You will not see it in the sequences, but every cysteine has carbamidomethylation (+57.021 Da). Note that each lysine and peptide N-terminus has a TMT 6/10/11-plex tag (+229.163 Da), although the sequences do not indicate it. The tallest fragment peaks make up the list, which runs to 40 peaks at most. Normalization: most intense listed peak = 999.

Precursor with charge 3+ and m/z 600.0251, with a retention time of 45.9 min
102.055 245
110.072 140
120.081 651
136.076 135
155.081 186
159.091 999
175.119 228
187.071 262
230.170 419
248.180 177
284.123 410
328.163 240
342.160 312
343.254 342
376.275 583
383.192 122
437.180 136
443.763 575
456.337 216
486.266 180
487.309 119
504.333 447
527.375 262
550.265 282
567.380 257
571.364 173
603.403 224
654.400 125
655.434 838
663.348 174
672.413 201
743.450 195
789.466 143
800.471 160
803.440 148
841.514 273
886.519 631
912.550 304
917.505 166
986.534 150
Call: ILAQWAPGEVQK (confident, 99%)
Chemical formula: C78[13C]8H138N18[15N]2O21; Calculated mass: 1797.0554 Da; Precursor error: -1.1 ppm; Share of listed intensity explained: 64%; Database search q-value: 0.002; Protein: Type IV pilus secretin PilQ (pilQ, A0A6P1ZIH4); Precursor neutral mass: 1797.053 Da; Peptide ends: one end was not made by the enzyme; Order taken from the database: G8-E9
Assignments: 102.06 = Imm-E, 155.08 = internal PG, 159.09 = Imm-W, 187.07 = internal GE, 230.17 = tag ion, 284.12 = internal PGE, 343.25 = b1, 376.28 = y1, 383.19 = internal PGEV, 443.76 = y6++, 456.34 = b2, 487.31 = y2-NH3, 504.33 = y2, 527.38 = b3, 603.40 = y3, 655.43 = b4, 789.47 = y5, 841.51 = b5, 886.52 = y6, 912.55 = b6

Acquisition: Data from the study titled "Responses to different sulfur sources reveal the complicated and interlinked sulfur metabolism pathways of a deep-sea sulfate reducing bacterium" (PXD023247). Sample organism: Oceanidesulfovibrio marinus. Sample details: run type: fraction series; strain: CS1; material: cells. Proteins were subjected to digestion with trypsin. Acquisition details: instrument Q Exactive Plus, fragmentation HCD.